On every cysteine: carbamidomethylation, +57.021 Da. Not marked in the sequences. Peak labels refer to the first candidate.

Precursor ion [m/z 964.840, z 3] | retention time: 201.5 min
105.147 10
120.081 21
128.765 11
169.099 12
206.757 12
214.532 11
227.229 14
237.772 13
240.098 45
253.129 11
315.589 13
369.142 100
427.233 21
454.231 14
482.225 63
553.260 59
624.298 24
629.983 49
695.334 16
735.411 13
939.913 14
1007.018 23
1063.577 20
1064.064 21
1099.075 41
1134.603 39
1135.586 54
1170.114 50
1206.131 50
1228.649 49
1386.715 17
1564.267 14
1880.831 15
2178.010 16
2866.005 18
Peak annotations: 1007.018 y17^2, 1064.064 y19^2 +GG, 454.231 b4, 240.098 b2-H2O, 120.081 imm. F
Peptide matches: {"[+42.0106]-SQPVVAAAGGRDGRMLVMDMIATTKFK": "60%"}

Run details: Source species: Homo sapiens. Experimental condition: material: formalin-fixed paraffin-embedded tumor tissue; clinical group: diffuse large B-cell lymphoma; mixed: patient tumor and super-SILAC cell line standard; extract: tryptic peptides, strong anion exchange fractionation. Fragmentation | HCD.